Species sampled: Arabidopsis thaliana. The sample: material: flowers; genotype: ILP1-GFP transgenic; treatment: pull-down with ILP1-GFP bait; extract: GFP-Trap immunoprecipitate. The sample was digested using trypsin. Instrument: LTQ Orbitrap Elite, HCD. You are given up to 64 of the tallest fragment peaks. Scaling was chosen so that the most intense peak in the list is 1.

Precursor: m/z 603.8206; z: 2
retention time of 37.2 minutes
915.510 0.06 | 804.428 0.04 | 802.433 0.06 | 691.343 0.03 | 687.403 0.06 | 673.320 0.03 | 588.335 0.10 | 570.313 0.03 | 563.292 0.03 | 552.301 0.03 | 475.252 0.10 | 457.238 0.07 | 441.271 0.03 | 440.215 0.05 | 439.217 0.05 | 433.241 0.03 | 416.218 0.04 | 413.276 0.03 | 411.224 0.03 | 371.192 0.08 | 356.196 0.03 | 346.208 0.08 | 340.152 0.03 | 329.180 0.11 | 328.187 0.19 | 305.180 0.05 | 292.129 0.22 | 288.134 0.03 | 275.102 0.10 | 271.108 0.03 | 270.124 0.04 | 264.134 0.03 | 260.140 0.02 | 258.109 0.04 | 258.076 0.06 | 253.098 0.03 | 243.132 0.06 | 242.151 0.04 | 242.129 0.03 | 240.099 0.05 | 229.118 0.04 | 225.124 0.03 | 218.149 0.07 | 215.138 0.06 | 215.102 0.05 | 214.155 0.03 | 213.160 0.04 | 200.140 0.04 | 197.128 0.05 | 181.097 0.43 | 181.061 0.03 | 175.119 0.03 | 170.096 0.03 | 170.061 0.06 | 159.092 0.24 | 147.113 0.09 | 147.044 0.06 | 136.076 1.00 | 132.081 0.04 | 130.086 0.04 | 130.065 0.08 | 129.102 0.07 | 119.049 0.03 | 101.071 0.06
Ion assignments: 147.113 (y(1)), 218.149 (y(2)), 346.208 (y(3)), 475.252 (y(4)), 588.335 (y(5)), 687.403 (y(6)), 802.433 (y(7)), 915.510 (y(8)), 292.129 (b(2)), 129.102 (y(1)-18), 130.086 (y(1)-17), 200.140 (y(2)-18), 329.180 (y(3)-17), 457.238 (y(4)-18), 275.102 (b(2)-17), 264.134 (a(2)), 213.160 (internal-VL), 214.155 (internal-QL-28), 215.102 (internal-DV), 215.138 (internal-LE-28), 225.124 (internal-LE-18), 229.118 (internal-LD), 240.099 (internal-EQ-18), 242.151 (internal-QL), 243.132 (internal-LE), 258.109 (internal-EQ), 328.187 (internal-LDV), 371.192 (internal-LEQ), 441.271 (internal-LDVL), 101.071 (imm(Q)), 136.076 (imm(Y))
Candidates:
#1 YQLDVLEQAK: 99%
Theoretical neutral mass: 1205.6292 Da
Explained intensity: 63%
Cleavages seen: 8 of 9
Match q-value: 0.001
Order not shown by the fragments: Y1-Q2